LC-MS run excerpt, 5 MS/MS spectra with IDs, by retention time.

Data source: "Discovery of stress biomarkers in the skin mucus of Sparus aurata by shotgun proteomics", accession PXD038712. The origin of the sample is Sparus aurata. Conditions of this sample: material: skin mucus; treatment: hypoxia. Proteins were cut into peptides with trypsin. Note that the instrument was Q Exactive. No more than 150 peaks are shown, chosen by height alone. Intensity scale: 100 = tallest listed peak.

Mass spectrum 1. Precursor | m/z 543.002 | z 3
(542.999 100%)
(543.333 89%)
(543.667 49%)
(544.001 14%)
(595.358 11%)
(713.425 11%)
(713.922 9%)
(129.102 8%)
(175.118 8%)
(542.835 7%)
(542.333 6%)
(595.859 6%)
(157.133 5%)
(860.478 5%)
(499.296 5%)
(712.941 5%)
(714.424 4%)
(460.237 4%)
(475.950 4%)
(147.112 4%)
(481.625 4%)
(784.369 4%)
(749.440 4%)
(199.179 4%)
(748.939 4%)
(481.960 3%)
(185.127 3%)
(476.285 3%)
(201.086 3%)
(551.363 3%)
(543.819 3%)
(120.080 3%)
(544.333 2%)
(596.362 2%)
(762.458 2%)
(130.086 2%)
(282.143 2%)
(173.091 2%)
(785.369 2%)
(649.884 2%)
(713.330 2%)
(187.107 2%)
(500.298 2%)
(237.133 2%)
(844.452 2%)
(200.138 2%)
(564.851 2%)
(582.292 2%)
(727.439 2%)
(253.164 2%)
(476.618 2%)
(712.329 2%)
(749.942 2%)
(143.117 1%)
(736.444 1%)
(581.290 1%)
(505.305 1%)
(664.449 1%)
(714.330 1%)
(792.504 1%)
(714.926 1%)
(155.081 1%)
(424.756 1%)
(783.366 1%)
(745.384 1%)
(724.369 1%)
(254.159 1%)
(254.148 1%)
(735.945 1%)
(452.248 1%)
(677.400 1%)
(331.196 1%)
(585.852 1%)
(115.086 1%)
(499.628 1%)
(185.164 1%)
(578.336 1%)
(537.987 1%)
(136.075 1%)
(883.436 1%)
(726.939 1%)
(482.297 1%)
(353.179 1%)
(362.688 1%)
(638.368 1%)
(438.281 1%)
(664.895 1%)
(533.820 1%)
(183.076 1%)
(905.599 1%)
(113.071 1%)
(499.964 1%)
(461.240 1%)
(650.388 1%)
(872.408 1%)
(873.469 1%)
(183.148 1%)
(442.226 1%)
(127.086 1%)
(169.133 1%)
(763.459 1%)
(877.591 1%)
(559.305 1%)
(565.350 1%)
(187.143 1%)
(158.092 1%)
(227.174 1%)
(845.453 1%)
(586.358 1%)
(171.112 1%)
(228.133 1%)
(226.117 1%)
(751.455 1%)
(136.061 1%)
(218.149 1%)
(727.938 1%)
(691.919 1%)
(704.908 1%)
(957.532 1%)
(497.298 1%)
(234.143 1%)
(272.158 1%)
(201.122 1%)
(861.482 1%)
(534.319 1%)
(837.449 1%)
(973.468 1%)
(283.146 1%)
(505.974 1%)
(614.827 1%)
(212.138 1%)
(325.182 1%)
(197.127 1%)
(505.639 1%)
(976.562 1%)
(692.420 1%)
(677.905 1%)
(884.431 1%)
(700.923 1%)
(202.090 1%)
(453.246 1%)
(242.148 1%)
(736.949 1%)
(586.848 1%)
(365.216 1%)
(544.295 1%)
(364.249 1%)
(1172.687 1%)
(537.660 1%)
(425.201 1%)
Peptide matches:
1) IAPRPVAGPLRPQVR, probability 0.99
Interpreted peaks: 157.133 -> a2; 158.092 -> y1-NH3; 175.118 -> y1; 185.127 -> b2; 226.117 -> AGP internal; 228.133 -> VAG internal; 424.756 -> y7-NH3 2+; 438.281 -> b4; 481.625 -> y13 3+; 481.960 -> y13 3+ M+1; 482.297 -> y13 3+ M+2; 497.298 -> y9 2+; 499.296 -> y4; 500.298 -> y4 M+1; 505.305 -> y14 3+; 505.639 -> y14 3+ M+1; 505.974 -> y14 3+ M+2; 542.999 -> precursor 3+; 543.333 -> precursor 3+ M+1; 543.667 -> precursor 3+ M+2; 544.001 -> precursor 3+ M+3; 564.851 -> b11 2+; 565.350 -> b11 2+ M+1; 578.336 -> PRPVAG internal; 586.848 -> y11-NH3 2+; 595.358 -> y11 2+; 595.859 -> y11 2+ M+1; 596.362 -> y11 2+ M+2; 638.368 -> y5-NH3; 664.895 -> y12-NH3 2+; 677.400 -> b13 2+; 677.905 -> b13 2+ M+1; 713.425 -> y13-NH3 2+; 713.922 -> y13-NH3 2+ M+1; 714.424 -> y13-NH3 2+ M+2; 714.926 -> y13-NH3 2+ M+3; 726.939 -> b14 2+; 727.439 -> b14 2+ M+1; 727.938 -> b14 2+ M+2; 748.939 -> y14-NH3 2+; 749.440 -> y14-NH3 2+ M+1; 749.942 -> y14-NH3 2+ M+2; 751.455 -> y6-NH3; 762.458 -> b8; 763.459 -> b8 M+1; 976.562 -> y9-NH3; 1172.687 -> y11-NH3
Probable second peptide in the scan: EAVAMESFAK (2+, m/z 541.76): 147.112 -> y1; 201.086 -> b2; 218.149 -> y2; 365.216 -> y3; 452.248 -> y4; 581.290 -> y5; 712.329 -> y6; 783.366 -> y7

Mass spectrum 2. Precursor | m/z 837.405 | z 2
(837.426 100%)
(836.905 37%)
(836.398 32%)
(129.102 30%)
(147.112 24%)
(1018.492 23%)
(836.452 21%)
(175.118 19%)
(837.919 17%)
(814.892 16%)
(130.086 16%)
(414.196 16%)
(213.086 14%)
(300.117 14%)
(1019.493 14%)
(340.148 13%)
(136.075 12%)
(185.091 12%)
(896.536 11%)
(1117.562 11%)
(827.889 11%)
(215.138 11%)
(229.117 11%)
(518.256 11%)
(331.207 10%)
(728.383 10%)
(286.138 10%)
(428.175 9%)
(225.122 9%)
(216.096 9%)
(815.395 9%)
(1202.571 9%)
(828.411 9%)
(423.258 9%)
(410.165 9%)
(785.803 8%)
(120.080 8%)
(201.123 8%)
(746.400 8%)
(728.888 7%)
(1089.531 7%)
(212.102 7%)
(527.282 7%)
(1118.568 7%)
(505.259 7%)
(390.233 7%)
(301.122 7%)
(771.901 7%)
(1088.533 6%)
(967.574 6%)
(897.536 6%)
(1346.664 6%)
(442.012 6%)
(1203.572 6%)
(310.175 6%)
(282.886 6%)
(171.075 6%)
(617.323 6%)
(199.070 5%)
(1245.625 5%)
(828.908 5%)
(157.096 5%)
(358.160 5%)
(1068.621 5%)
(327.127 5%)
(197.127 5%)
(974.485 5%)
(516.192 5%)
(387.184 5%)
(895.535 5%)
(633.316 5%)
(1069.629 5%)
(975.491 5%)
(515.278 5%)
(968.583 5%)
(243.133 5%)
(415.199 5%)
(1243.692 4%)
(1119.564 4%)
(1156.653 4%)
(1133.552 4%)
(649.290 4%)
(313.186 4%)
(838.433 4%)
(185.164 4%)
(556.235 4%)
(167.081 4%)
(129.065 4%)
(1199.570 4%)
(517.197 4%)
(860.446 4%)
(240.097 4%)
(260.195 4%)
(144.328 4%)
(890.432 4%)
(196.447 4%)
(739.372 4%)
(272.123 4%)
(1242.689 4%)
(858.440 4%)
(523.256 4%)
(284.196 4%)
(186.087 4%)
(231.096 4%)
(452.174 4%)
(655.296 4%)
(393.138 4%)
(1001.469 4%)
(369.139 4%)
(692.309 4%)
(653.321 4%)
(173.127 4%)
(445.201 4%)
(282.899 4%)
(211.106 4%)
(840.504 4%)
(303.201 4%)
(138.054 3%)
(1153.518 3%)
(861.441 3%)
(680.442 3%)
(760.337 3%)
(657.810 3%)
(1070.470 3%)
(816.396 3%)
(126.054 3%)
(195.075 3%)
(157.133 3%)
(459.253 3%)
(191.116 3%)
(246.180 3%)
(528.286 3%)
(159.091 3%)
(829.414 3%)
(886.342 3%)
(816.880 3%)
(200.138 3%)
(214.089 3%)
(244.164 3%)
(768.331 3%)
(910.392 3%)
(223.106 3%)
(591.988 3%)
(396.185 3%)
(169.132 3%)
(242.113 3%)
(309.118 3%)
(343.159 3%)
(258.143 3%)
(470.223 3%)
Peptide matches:
1) ELDLNNNNLQDSGVK picked at isotope +1, probability 0.85
Interpreted peaks: 129.102 -> y1-H2O; 130.086 -> y1-NH3; 147.112 -> y1; 215.138 -> a2; 225.122 -> b2-H2O; 243.133 -> b2; 246.180 -> y2; 303.201 -> y3; 340.148 -> b3-H2O; 343.159 -> DLN internal; 358.160 -> b3; 390.233 -> y4; 505.259 -> y5; 633.316 -> y6; 728.383 -> y7-H2O; 746.400 -> y7; 836.905 -> precursor 2+; 860.446 -> y8; 910.392 -> b8-NH3; 974.485 -> y9; 975.491 -> y9 M+1; 1088.533 -> y10; 1089.531 -> y10 M+1; 1202.571 -> y11; 1203.572 -> y11 M+1
Probable second peptide in the scan: DPNTQVGAC[Carbamidomethyl]IVNQEK (2+, m/z 836.90): 213.086 -> b2; 327.127 -> b3; 428.175 -> b4; 518.256 -> y4; 556.235 -> b5; 617.323 -> y5; 890.432 -> y7; 1018.492 -> y9; 1117.562 -> y10; 1245.625 -> y11; 1346.664 -> y12

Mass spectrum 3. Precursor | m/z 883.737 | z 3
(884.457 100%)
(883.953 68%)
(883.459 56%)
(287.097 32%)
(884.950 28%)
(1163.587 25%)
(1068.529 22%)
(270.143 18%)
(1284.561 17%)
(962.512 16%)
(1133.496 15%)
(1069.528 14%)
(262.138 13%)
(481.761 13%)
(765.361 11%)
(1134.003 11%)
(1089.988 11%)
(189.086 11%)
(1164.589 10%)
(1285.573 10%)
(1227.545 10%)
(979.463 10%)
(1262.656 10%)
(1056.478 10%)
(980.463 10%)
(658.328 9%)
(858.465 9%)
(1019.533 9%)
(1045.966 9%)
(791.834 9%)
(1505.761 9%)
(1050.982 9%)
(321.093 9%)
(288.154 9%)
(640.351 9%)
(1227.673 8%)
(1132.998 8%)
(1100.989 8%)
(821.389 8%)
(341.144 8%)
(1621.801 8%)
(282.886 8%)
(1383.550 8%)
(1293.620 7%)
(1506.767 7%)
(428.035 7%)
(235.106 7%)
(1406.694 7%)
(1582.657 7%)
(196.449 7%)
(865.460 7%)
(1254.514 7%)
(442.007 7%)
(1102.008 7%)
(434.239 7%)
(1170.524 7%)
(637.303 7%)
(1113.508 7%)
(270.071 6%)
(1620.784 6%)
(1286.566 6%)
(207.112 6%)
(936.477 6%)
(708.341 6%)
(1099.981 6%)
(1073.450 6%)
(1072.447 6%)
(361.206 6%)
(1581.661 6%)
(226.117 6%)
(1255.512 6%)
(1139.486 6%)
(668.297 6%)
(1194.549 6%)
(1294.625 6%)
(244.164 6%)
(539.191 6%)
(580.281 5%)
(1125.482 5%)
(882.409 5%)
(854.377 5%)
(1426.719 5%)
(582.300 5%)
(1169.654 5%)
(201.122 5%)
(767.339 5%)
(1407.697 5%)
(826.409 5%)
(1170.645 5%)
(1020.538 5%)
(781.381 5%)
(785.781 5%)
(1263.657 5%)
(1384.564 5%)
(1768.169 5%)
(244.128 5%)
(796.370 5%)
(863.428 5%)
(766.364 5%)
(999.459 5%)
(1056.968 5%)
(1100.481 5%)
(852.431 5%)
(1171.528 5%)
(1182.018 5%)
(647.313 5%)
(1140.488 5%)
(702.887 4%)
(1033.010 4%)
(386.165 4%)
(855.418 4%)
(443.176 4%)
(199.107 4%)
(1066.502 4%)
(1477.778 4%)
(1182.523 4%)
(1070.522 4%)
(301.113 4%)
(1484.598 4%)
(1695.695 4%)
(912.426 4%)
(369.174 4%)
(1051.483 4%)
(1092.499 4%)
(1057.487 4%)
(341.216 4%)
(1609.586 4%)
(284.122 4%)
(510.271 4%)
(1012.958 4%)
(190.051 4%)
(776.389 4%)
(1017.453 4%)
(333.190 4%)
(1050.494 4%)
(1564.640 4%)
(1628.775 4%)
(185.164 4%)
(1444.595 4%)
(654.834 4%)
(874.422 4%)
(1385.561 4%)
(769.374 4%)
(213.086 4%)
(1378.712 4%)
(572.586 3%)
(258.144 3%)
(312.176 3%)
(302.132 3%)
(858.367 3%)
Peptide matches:
1) STVISEHTVNPTEDC[Carbamidomethyl]SAYSHTWK, probability 0.99
Interpreted peaks: 189.086 -> b2; 270.143 -> b3-H2O; 288.154 -> b3; 333.190 -> y2; 434.239 -> y3; 443.176 -> PTED internal; 658.328 -> y5; 821.389 -> y6; 855.418 -> b8; 874.422 -> y7-H2O; 936.477 -> b9-H2O; 979.463 -> y8; 980.463 -> y8 M+1; 1068.529 -> b10; 1069.528 -> b10 M+1; 1070.522 -> b10 M+2; 1072.447 -> y18-H2O 2+; 1139.486 -> y9; 1140.488 -> y9 M+1; 1254.514 -> y10; 1255.512 -> y10 M+1; 1383.550 -> y11; 1384.564 -> y11 M+1; 1385.561 -> y11 M+2; 1484.598 -> y12; 1564.640 -> y13-NH3; 1581.661 -> y13; 1582.657 -> y13 M+1; 1695.695 -> y14

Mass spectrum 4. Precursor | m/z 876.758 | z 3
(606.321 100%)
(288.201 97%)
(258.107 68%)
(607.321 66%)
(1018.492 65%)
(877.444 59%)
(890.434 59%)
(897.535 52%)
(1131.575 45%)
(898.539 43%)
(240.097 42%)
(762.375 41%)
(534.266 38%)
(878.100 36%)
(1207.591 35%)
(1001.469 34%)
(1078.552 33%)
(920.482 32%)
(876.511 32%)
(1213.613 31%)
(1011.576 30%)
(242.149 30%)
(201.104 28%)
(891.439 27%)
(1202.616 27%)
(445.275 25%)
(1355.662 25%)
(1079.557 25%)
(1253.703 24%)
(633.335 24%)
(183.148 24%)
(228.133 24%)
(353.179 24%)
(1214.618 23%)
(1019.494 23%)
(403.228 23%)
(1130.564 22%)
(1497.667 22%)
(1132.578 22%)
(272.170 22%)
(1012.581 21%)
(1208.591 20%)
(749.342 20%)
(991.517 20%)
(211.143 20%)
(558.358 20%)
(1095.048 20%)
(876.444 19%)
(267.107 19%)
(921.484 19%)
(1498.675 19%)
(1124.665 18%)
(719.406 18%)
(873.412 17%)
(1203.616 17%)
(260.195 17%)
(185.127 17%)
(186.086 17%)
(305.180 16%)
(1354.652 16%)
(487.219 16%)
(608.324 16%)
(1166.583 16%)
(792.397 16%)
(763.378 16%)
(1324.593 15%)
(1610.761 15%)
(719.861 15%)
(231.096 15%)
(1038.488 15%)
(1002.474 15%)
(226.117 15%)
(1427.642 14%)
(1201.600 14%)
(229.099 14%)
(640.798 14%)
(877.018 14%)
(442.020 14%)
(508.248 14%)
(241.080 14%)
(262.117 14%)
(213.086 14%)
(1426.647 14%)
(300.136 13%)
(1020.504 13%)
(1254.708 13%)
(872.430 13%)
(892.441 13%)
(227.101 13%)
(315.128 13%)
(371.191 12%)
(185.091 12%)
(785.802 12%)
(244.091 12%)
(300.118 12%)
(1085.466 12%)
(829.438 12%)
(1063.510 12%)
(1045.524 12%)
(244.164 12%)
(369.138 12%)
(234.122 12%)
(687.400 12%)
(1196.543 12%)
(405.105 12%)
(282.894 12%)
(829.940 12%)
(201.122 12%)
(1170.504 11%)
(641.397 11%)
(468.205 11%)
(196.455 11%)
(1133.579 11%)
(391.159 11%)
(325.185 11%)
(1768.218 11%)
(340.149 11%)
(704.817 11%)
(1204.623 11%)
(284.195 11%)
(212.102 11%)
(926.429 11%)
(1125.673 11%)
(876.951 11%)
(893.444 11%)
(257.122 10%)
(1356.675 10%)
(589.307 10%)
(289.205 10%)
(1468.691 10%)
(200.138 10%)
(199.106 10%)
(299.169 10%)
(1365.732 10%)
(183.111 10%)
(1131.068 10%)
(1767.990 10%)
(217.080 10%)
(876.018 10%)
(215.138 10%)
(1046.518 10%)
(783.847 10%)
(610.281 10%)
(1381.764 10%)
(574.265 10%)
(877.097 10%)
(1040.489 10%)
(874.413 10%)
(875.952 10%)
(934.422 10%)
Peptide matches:
1) EHLGAVGQTSTDTEALQQEVMDLR, probability 0.99
Interpreted peaks: 228.133 -> GAV internal; 242.149 -> LGA internal; 267.107 -> b2; 288.201 -> y2; 289.205 -> y2 M+1; 403.228 -> y3; 508.248 -> b5; 534.266 -> y4; 589.307 -> b6-H2O; 633.335 -> y5; 704.817 -> b14-H2O 2+; 749.342 -> b15 2+; 762.375 -> y6; 763.378 -> y6 M+1; 792.397 -> b8; 872.430 -> y7-H2O; 873.412 -> y7-NH3; 874.413 -> y7-NH3 M+1; 890.434 -> y7; 891.439 -> y7 M+1; 892.441 -> y7 M+2; 893.444 -> y7 M+3; 1001.469 -> y8-NH3; 1002.474 -> y8-NH3 M+1; 1018.492 -> y8; 1019.494 -> y8 M+1; 1020.504 -> y8 M+2; 1063.510 -> b11-H2O; 1131.575 -> y9; 1132.578 -> y9 M+1; 1133.579 -> y9 M+2; 1196.543 -> b12; 1202.616 -> y10; 1203.616 -> y10 M+1; 1204.623 -> y10 M+2; 1426.647 -> b14; 1427.642 -> b14 M+1; 1497.667 -> b15; 1498.675 -> b15 M+1; 1610.761 -> b16

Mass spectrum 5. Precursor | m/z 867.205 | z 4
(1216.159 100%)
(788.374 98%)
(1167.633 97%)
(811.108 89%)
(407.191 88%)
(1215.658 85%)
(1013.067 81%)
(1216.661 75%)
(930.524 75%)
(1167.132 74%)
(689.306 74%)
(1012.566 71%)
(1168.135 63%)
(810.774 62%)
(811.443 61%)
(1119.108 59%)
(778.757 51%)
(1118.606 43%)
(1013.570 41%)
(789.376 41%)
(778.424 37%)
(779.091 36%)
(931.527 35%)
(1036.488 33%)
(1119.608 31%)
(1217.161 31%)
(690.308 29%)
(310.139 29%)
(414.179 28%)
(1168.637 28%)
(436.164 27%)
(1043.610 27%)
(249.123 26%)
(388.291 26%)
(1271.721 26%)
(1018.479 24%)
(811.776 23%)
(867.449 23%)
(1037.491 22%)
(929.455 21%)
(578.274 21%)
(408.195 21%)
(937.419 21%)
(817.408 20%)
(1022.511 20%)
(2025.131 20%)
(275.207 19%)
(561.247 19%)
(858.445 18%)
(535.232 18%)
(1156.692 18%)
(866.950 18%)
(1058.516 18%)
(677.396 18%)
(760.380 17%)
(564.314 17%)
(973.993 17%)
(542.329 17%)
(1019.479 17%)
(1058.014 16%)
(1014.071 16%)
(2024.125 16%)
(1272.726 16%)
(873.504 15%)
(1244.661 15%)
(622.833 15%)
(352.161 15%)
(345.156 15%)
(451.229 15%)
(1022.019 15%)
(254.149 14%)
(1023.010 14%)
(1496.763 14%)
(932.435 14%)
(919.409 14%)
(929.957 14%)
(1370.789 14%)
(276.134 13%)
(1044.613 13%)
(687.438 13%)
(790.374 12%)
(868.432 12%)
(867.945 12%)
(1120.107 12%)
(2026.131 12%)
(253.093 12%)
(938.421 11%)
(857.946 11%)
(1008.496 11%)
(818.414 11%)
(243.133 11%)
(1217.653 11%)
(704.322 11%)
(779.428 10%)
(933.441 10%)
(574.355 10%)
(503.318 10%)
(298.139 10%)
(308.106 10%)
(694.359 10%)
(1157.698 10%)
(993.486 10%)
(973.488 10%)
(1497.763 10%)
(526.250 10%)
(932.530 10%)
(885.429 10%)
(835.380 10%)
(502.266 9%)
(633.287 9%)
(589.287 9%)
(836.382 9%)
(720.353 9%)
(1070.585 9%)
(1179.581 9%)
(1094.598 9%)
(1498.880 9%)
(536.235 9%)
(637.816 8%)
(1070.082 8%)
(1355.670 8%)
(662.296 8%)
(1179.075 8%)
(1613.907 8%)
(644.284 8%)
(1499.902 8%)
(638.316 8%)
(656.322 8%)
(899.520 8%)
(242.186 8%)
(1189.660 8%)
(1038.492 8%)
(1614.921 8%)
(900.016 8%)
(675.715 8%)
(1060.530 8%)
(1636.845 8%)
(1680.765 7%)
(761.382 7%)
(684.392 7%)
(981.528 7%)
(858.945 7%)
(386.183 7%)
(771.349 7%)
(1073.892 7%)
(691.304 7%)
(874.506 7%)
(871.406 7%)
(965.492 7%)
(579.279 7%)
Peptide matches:
1) TFPGVC[Carbamidomethyl]FQVPPPDPEAIDKVDLLGGELADIKK, probability 0.99
Interpreted peaks: 242.186 -> IK internal; 243.133 -> EL internal; 249.123 -> b2; 254.149 -> PGV internal; 275.207 -> y2; 276.134 -> FQ internal; 298.139 -> PEA internal; 308.106 -> C[Carbamidomethyl]F internal; 310.139 -> PPD internal; 388.291 -> y3; 407.191 -> PPPD internal; 408.195 -> PPPD internal M+1; 414.179 -> PGVC[Carbamidomethyl] internal; 436.164 -> C[Carbamidomethyl]FQ internal; 502.266 -> b5; 503.318 -> y4; 526.250 -> PEAID internal; 535.232 -> VC[Carbamidomethyl]FQ internal; 536.235 -> PPDPE internal; 561.247 -> PGVC[Carbamidomethyl]F internal; 574.355 -> y5; 633.287 -> PPPDPE internal; 644.284 -> b6-H2O; 662.296 -> b6; 687.438 -> y6; 689.306 -> PGVC[Carbamidomethyl]FQ internal; 690.308 -> PGVC[Carbamidomethyl]FQ internal M+1; 778.424 -> y22 3+; 778.757 -> y22 3+ M+1; 779.091 -> y22 3+ M+2; 779.428 -> y22 3+ M+3; 810.774 -> y23 3+; 811.108 -> y23 3+ M+1; 811.443 -> y23 3+ M+2; 811.776 -> y23 3+ M+3; 873.504 -> y8; 874.506 -> y8 M+1; 899.520 -> y17 2+; 900.016 -> y17 2+ M+1; 919.409 -> b8-H2O; 930.524 -> y9; 931.527 -> y9 M+1; 932.530 -> y9 M+2; 937.419 -> b8; 938.421 -> b8 M+1; 1008.496 -> a9; 1012.566 -> y19 2+; 1013.067 -> y19 2+ M+1; 1013.570 -> y19 2+ M+2; 1014.071 -> y19 2+ M+3; 1018.479 -> b9-H2O; 1019.479 -> b9-H2O M+1; 1036.488 -> b9; 1037.491 -> b9 M+1; 1038.492 -> b9 M+2; 1043.610 -> y10; 1044.613 -> y10 M+1; 1070.082 -> y20 2+; 1070.585 -> y20 2+ M+1; 1118.606 -> y21 2+; 1119.108 -> y21 2+ M+1; 1119.608 -> y21 2+ M+2; 1120.107 -> y21 2+ M+3; 1156.692 -> y11; 1157.698 -> y11 M+1; 1167.132 -> y22 2+; 1167.633 -> y22 2+ M+1; 1168.135 -> y22 2+ M+2; 1168.637 -> y22 2+ M+3; 1215.658 -> y23 2+; 1216.159 -> y23 2+ M+1; 1216.661 -> y23 2+ M+2; 1217.161 -> y23 2+ M+3; 1271.721 -> y12; 1272.726 -> y12 M+1; 1370.789 -> y13; 1498.880 -> y14; 1613.907 -> y15; 1614.921 -> y15 M+1; 2024.125 -> y19; 2025.131 -> y19 M+1; 2026.131 -> y19 M+2